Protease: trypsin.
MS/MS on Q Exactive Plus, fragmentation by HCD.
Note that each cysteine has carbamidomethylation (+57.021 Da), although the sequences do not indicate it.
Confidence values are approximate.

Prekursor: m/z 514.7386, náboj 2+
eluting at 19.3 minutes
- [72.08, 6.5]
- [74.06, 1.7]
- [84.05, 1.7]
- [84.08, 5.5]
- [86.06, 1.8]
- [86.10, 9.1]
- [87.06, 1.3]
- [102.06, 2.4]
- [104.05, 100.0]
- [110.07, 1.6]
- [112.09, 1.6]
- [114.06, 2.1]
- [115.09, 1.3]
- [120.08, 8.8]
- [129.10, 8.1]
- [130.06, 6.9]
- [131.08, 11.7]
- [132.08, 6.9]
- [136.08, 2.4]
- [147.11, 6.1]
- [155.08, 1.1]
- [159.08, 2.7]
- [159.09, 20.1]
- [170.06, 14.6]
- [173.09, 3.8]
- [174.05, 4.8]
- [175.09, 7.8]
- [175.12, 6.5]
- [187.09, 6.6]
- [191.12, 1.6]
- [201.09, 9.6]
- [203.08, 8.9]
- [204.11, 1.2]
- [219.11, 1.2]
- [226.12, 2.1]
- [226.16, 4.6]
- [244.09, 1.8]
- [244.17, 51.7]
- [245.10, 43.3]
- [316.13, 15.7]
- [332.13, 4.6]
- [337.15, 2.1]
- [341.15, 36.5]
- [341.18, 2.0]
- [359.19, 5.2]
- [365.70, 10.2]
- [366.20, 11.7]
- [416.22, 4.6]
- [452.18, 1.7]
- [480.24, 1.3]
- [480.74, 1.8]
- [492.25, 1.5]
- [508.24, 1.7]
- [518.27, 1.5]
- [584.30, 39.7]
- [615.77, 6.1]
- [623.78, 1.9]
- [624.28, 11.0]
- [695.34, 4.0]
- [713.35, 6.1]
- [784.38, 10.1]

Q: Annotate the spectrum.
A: y1 +K at 147.11, y2 +P at 244.17, y3 +D at 359.19, y5 +PQ at 584.30, y6 +E at 713.35, y7 +A at 784.38, b1 +(+42.01)-A at 114.06, b2 +M at 245.10, b3 +A at 316.13, y1-H2O at 129.10, y2-H2O at 226.16, y3-H2O at 341.18, y6-H2O at 695.34, a1 at 86.06, int(AE-CO) at 173.09, int(MA-CO) at 175.09, int(AE) at 201.09, int(MA) at 203.08, int(PQ) at 226.12, int(QD) at 244.09, int(MAE) at 332.13, int(PQD) at 341.15, imm E-H2O at 84.05, imm K-NH3 at 84.08, imm E at 102.06, imm M at 104.05

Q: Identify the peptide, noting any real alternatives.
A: (+42.01)-AMAEPQDPK, 99%